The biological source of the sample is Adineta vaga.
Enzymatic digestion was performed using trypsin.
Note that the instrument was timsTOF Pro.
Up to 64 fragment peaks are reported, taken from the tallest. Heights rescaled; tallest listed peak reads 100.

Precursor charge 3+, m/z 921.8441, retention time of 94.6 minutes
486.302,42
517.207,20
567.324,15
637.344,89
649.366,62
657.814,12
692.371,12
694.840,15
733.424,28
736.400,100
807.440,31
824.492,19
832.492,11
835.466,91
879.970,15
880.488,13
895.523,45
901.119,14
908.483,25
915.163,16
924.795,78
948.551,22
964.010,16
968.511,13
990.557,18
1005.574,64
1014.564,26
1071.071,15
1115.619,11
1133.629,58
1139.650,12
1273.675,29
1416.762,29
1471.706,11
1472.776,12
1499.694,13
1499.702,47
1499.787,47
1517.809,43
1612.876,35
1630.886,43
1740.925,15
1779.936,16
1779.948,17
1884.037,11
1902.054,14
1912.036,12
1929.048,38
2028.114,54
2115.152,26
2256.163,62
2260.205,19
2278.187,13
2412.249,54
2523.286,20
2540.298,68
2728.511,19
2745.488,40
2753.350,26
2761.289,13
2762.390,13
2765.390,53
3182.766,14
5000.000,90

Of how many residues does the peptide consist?
Residue count: 25.

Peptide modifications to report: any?
Negative.

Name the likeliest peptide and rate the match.
KPSGLVLEAPFYNTLQGLVSYPLTR - almost certain, 99%

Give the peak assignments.
y4 = 486.302; y10++ = 567.324; y5 = 649.366; y6 = 736.400; b15-NH3++ = 807.440; b8 = 824.492; y7 = 835.466; b16++ = 879.970; b9 = 895.523; b17++ = 908.483; y8 = 948.551; y9 = 1005.574; b19++ = 1014.564; y10-H2O = 1115.619; y10 = 1133.629; b11 = 1139.650; b13 = 1416.762; b14-H2O = 1499.787; b14 = 1517.809; b15-H2O = 1612.876; b15 = 1630.886; b16-H2O = 1740.925; b18-NH3 = 1912.036; b18 = 1929.048; b19 = 2028.114; b20 = 2115.152; b21-H2O = 2260.205; b21 = 2278.187